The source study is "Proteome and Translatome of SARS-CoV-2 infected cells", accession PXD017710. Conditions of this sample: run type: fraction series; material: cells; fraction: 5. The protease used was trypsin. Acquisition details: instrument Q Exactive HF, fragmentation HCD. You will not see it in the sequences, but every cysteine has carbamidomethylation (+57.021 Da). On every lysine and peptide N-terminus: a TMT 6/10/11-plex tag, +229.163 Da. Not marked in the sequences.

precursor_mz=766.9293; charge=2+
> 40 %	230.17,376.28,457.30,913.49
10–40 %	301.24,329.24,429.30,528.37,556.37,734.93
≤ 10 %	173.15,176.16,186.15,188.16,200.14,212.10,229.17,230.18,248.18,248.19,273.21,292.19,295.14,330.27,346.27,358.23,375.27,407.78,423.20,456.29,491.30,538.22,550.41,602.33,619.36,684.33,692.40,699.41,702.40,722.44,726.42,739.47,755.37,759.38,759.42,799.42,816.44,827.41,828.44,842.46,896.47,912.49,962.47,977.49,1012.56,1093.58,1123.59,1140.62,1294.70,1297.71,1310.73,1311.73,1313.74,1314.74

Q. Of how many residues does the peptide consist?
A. 9 residues.

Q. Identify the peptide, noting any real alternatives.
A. VQVPNM[Oxidation]QDK, 98%

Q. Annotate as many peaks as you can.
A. int. PN at 212.10, whole tag at 230.17, a1 at 301.24, b1 at 329.24, y1 at 376.28, a2 at 429.30, b2 at 457.30, y2 at 491.30, a3 at 528.37, b3 at 556.37, y3-NH3 at 602.33, y3 at 619.36, y4-CH4SO at 702.40, prec-CH4SO^2 at 734.93, y5-CH4SO at 816.44, y6-CH4SO at 913.49, y6 at 977.49, y7-CH4SO at 1012.56, b8-CH4SO at 1093.58, y8-CH4SO at 1140.62

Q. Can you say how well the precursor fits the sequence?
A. That is an error of +0.4 ppm, since the calculated m/z is 766.9290.

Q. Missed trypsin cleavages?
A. None were missed.

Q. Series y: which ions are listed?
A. y1, y2, y3 and y6.